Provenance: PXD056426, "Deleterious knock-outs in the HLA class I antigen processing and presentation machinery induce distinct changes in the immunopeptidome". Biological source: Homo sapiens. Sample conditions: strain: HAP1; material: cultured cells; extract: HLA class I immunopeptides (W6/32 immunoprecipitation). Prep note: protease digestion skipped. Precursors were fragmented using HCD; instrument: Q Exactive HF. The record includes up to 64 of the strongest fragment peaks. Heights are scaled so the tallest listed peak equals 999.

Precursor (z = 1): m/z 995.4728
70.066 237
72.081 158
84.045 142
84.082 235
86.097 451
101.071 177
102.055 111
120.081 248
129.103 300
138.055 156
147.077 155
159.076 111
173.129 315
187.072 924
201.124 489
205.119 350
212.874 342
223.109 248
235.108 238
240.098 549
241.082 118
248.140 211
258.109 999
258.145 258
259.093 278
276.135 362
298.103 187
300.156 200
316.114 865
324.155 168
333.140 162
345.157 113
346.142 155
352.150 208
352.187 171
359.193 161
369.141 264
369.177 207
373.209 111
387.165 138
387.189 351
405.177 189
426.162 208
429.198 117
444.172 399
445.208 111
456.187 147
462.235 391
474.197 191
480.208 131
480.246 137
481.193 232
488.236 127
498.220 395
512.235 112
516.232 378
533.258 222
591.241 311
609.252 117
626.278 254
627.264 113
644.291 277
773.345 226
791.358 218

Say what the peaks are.
205.12 (y2+); 352.19 (y3+); 480.25 (y4+); 201.12 (b2+); 258.15 (b3+); 387.19 (b4+); 516.23 (b5+); 644.29 (b6+); 791.36 (b7+); 462.24 (y4-H2O+); 369.18 (b4-H2O+); 498.22 (b5-H2O+); 626.28 (b6-H2O+); 627.26 (b6-NH3+); 773.35 (b7-H2O+); 173.13 (a2+); 359.19 (a4+); 488.24 (a5+); 298.10 (int. GEE-H2O); 300.16 (int. LGE); 316.11 (int. GEE); 387.17 (int. EQF-H2O); 405.18 (int. EQF); 429.20 (int. LGEE); 444.17 (int. GEEQ); 72.08 (V immonium); 84.05 (E-H2O immonium); 86.10 (L/I immonium); 101.07 (Q immonium); 102.06 (E immonium); 120.08 (F immonium)

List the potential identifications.
1. SLGEEQFSV [secure]

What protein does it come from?
N-acetyltransferase ESCO2 (ESCO2, Q56NI9), residues 339 to 347.

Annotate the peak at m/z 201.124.
The ion at m/z 201.124 is b2+, corresponding to the first 2 residues (SL), charge 1+.

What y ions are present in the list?
y2, y3 and y4.